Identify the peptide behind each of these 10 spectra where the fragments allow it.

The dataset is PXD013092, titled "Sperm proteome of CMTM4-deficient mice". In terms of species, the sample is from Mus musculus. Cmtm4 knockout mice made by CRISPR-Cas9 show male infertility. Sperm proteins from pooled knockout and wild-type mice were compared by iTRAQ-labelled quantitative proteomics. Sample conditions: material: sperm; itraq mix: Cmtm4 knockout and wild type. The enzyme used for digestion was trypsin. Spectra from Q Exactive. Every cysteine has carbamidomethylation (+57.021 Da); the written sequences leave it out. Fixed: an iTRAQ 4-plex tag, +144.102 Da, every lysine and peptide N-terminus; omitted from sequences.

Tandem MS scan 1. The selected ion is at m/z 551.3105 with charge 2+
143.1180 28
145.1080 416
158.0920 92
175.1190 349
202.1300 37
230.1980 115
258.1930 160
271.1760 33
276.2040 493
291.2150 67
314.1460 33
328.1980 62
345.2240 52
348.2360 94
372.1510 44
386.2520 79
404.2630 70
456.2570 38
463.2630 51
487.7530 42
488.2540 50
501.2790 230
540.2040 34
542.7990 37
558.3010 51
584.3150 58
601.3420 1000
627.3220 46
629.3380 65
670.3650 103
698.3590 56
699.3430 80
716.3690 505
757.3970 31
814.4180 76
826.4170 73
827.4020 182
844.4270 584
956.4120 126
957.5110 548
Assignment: IQN[+0.9840]GAQGIR (almost certain)
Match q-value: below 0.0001
Protein's organism: Mus musculus
Stretches of unproven order: none
Ions assigned:
y1: 175.1190
y3: 345.2240
y6: 601.3420
y7: 716.3690
y8: 844.4270
b1: 258.1930
b2: 386.2520
b3: 501.2790
b4: 558.3010
b5: 629.3380
b6: 757.3970
b7: 814.4180
y1-NH3: 158.0920
y2-NH3: 271.1760
y3-NH3: 328.1980
y4-NH3: 456.2570
y6-NH3: 584.3150
y7-NH3: 699.3430
y8-NH3: 827.4020
a1: 230.1980
precursor-NH3 2+: 542.7990
GAQG internal: 314.1460
QN[+0.9840]GA internal: 372.1510
tag ion: 145.1080

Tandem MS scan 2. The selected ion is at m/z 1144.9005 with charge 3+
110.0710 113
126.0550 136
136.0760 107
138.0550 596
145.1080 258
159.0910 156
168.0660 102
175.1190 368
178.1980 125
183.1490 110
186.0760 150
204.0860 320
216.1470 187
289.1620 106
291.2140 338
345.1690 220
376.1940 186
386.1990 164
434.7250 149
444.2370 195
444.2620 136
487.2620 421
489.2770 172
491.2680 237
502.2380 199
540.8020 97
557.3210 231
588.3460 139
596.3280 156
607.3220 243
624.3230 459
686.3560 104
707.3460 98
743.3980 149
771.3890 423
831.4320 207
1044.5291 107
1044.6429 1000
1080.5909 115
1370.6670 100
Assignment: LNDHFPLVVWQTGSGTQTNM[+15.9949]NVNEVISNR at M+2 (about even); else LNDHFPLVVWQTGSGTQTN[+0.9840]M[+15.9949]NVNEVISNR at M+1 (less likely); else LNDHFPLVVW[+15.9949]QTGSGTQTNMNVNEVISNR at M+2 (less likely); else LNDHFPLVVWQ[+0.9840]TGSGTQTNM[+15.9949]NVNEVISNR at M+1 (less likely)
Ions assigned for the first candidate:
y1: 175.1190
y2: 289.1620
y3: 376.1940
y4: 489.2770
y5: 588.3460
y7: 831.4320
b3: 487.2620
b4: 624.3230
b5: 771.3890
b5 2+: 386.1990
b6 2+: 434.7250
b7 2+: 491.2680
b8: 1080.5909
b8 2+: 540.8020
a4: 596.3280
a5: 743.3980
imm. H: 110.0710
imm. W: 159.0910
tag ion: 145.1080

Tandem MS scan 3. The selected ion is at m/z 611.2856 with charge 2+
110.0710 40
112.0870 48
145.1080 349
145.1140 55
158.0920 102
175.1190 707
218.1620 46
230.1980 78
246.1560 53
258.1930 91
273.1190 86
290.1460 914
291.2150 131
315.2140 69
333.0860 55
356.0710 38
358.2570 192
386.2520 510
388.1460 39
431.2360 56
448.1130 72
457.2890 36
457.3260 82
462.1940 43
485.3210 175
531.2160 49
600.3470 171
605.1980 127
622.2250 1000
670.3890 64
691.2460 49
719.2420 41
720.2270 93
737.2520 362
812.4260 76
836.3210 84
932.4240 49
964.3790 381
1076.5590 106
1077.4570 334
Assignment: IGAVN[+0.9840]CGDDR (almost certain)
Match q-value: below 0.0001
Protein's organism: Mus musculus
Stretches of unproven order: G7-D8
Ions assigned:
y1: 175.1190
y2: 290.1460
y4: 462.1940
y5: 622.2250
y6: 737.2520
y7: 836.3210
y9: 964.3790
b1: 258.1930
b2: 315.2140
b3: 386.2520
b4: 485.3210
b5: 600.3470
b8: 932.4240
y1-NH3: 158.0920
y2-NH3: 273.1190
y3-NH3: 388.1460
y5-NH3: 605.1980
y6-H2O: 719.2420
y6-NH3: 720.2270
a1: 230.1980
a3: 358.2570
a4: 457.3260
N[+0.9840]CG internal: 333.0860
N[+0.9840]CGD internal: 448.1130
imm. R-NH3: 112.0870
tag ion: 145.1080

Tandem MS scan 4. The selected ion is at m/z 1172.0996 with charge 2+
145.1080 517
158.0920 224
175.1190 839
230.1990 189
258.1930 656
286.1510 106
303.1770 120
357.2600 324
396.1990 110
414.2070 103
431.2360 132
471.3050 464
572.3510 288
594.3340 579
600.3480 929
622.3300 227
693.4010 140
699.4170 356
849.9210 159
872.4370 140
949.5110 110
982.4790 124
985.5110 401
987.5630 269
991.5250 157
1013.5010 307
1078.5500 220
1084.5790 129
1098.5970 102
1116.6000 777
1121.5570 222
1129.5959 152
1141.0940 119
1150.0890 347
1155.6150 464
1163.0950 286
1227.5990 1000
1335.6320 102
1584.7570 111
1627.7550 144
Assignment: LVNEVYEVDETIQTLQQR and a sodium ion in place of a proton (+21.982 Da), position not fixed by the fragments (highly likely)
Protein's organism: Mus musculus
Ions assigned:
y1: 175.1190
y2: 303.1770
y3: 431.2360
y8: 987.5630
y9: 1116.6000
y14 2+: 872.4370
b1: 258.1930
b2: 357.2600
b3: 471.3050
b4: 600.3480
b5: 699.4170
b7: 1013.5010
b9: 1227.5990
y1-NH3: 158.0920
y2-NH3: 286.1510
y3-NH3: 414.2070
y9-H2O: 1098.5970
y13-NH3: 1627.7550
a1: 230.1990
a4: 572.3510
a7: 985.5110
precursor-H2O 2+: 1163.0950
tag ion: 145.1080

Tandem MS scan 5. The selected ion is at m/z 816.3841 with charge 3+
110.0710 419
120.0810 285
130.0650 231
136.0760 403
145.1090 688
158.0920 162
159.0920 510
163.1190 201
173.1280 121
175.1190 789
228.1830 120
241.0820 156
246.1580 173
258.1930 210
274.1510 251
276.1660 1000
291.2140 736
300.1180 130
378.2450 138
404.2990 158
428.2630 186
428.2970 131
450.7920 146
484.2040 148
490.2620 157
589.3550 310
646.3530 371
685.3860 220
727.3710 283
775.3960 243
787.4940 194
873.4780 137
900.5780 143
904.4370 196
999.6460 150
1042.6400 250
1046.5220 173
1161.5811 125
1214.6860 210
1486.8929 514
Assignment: VPSPSDWEEDGSLEEGVVDTR (highly likely)
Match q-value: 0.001
Stretches of unproven order: V1-S3, P4-D6, W7-D10, G11-L13, G16-V17, V18-D19
Ions assigned:
y1: 175.1190
y2: 276.1660
y4: 490.2620
y6: 646.3530
y7: 775.3960
y8: 904.4370
y11: 1161.5811
b3: 428.2630
b6: 727.3710
y1-NH3: 158.0920
PSD internal: 300.1180
PSPSD internal: 484.2040
imm. W: 159.0920
tag ion: 145.1090

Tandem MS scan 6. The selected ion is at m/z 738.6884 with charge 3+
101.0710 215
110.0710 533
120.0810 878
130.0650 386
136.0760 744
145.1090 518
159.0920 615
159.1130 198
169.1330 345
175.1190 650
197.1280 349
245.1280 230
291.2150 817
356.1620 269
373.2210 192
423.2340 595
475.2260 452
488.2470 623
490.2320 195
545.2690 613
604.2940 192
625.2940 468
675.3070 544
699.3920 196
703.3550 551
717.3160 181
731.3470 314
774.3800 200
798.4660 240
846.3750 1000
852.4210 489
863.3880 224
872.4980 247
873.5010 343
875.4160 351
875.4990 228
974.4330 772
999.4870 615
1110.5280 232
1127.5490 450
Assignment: LDDGWN[+0.9840]QIQFNLSDFTR (almost certain)
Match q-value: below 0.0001
Protein's organism: Mus musculus
Stretches of unproven order: L1-D2, N11-L12, S13-D14, F15-T16
Ions assigned:
y1: 175.1190
y3: 423.2340
y5: 625.2940
y7: 852.4210
y8: 999.4870
y9: 1127.5490
b2: 373.2210
b3: 488.2470
b4: 545.2690
b5: 731.3470
b6: 846.3750
b7: 974.4330
y9-NH3: 1110.5280
a5: 703.3550
imm. Q: 101.0710
imm. F: 120.0810
imm. W: 159.0920
tag ion: 145.1090

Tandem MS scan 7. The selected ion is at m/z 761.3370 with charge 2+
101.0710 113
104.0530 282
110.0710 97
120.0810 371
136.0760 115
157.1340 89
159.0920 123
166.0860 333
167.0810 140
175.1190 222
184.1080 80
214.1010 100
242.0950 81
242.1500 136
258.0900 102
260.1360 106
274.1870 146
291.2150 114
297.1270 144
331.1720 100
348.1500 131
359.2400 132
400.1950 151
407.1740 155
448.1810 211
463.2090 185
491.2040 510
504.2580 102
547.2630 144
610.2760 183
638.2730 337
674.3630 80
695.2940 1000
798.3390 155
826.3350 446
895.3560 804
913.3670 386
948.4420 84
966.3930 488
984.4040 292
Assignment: DACFGMSAIQMF (almost certain)
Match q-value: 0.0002
Protein's organism: Mus musculus
Stretches of unproven order: I9-Q10
Ions assigned:
y1: 166.0860
y2: 297.1270
b1: 260.1360
b2: 331.1720
b3: 491.2040
b4: 638.2730
b5: 695.2940
b6: 826.3350
b7: 913.3670
b8: 984.4040
y3-H2O: 407.1740
b7-H2O: 895.3560
b8-H2O: 966.3930
a3: 463.2090
a4: 610.2760
a6: 798.3390
IQ internal: 242.1500
imm. Q: 101.0710
imm. M: 104.0530
imm. F: 120.0810

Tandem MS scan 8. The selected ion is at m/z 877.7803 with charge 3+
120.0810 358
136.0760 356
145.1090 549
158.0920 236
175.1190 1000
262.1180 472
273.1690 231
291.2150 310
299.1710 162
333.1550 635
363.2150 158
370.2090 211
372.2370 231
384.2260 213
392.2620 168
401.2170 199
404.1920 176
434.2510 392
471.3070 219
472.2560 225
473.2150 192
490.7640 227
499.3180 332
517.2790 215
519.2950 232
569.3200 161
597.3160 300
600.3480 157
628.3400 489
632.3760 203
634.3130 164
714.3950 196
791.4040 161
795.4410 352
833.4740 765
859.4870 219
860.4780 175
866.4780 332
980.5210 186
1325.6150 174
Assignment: FAAYFQQGDMESNGKYITK at M+1 (about even); else FAAYFQQGDMESN[+0.9840]GKYITK (less likely)
Ions assigned for the first candidate:
y1: 291.2150
y2: 392.2620
y6 2+: 499.3180
b2: 363.2150
b3: 434.2510
b4: 597.3160
a4: 569.3200
FQQ internal: 404.1920
imm. F: 120.0810
imm. Y: 136.0760
tag ion: 145.1090

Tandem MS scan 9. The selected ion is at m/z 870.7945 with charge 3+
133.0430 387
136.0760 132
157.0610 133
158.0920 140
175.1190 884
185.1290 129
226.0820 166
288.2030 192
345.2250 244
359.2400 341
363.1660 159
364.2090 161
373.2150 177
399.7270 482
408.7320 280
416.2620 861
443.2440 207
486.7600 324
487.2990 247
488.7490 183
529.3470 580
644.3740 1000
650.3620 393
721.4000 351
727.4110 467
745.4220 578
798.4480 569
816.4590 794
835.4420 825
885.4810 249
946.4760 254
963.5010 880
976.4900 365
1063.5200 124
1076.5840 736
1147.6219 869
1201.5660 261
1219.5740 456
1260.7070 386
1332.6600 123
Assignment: SIALDTACSSSLLALQNAYQAIR (almost certain)
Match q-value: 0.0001
Protein's organism: Mus musculus
Stretches of unproven order: S1-I2, S10-L12
Ions assigned:
y1: 175.1190
y2: 288.2030
y3: 359.2400
y4: 487.2990
y5: 650.3620
y6: 721.4000
y7: 835.4420
y8: 963.5010
y9: 1076.5840
y10: 1147.6219
y11: 1260.7070
b2: 345.2250
b3: 416.2620
b4: 529.3470
b5: 644.3740
b6: 745.4220
b7: 816.4590
b8: 976.4900
b9: 1063.5200
y1-NH3: 158.0920
y8-NH3: 946.4760
b6-H2O: 727.4110
b7-H2O: 798.4480
b11-H2O: 1219.5740
b12-H2O: 1332.6600
IA internal: 185.1290
AYQ internal: 363.1660
imm. C(cam): 133.0430
imm. Y: 136.0760

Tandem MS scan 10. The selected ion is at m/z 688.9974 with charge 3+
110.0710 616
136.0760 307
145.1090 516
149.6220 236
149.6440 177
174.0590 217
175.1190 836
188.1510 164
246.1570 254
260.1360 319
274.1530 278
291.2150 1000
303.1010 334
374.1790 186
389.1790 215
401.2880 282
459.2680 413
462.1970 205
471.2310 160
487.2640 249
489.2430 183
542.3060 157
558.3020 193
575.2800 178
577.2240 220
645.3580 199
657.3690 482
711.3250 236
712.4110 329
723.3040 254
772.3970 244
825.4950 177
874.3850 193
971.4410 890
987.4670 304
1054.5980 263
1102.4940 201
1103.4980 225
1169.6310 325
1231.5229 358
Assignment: SVQTPDPSHPYGFSNMR at M+1 (highly likely)
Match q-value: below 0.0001
Protein's organism: Mus musculus
Stretches of unproven order: S1-Q3, T4-P5, P7-H9, G12-M16
Ions assigned:
y1: 175.1190
y6: 711.3250
y7: 874.3850
y8: 971.4410
b3: 459.2680
b5: 657.3690
b6: 772.3970
b4-H2O: 542.3060
imm. H: 110.0710
imm. Y: 136.0760
tag ion: 145.1090